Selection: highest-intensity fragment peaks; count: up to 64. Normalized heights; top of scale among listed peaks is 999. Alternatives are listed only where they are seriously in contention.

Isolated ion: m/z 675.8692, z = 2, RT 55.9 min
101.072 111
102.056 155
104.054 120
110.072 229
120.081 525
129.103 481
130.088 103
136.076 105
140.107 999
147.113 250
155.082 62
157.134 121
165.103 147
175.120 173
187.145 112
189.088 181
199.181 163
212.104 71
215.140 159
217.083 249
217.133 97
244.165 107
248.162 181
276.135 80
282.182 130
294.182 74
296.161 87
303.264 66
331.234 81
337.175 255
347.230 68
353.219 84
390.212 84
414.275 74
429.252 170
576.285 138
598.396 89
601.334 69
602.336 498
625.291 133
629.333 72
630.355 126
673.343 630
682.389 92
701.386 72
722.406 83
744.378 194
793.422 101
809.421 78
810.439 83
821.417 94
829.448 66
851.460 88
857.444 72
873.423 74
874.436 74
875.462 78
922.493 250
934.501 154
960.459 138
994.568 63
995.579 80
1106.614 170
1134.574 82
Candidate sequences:
1) FPK(+56.03)AEFVEVTK - good, 90%
PTMs: propionylation on K3 | Elemental formula: C65H99N13O18 | Precursor mass error: +0.5 ppm | Intensity explained: 34% | Bonds covered: 9 of 10 | Protein match: Albumin (ALB, P02769) | Neutral mass: 1349.724 Da
Matched peaks:
| m/z | ion |
|---|---|
| 102.06 | imm(E) |
| 120.08 | imm(F) |
| 129.10 | y_1-H2O |
| 130.09 | y_1-NH3 |
| 147.11 | y_1 |
| 217.13 | a_2 |
| 248.16 | y_2 |
| 347.23 | y_3 |
| 353.22 | internal-PK(+56.03)A |
| 429.25 | b_3 |
| 601.33 | a_5 |
| 602.34 | y_10++ |
| 629.33 | b_5 |
| 722.41 | y_6 |
| 851.46 | y_7 |
| 875.46 | b_7 |
| 922.49 | y_8 |
| 1106.61 | y_9 |

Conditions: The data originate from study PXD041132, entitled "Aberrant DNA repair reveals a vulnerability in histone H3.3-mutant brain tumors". The specimen is from Homo sapiens. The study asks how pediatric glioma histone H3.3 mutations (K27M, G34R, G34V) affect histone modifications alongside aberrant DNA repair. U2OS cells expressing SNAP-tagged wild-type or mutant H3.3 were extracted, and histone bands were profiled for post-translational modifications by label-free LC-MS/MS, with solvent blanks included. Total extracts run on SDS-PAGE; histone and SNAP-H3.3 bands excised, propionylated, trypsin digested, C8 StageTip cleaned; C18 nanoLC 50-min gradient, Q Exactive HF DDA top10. Sample conditions: strain: U2OS; material: cells (histone gel bands from total extract). The digesting enzyme was trypsin. Instrument used: Q Exactive HF. Fragmentation used: HCD.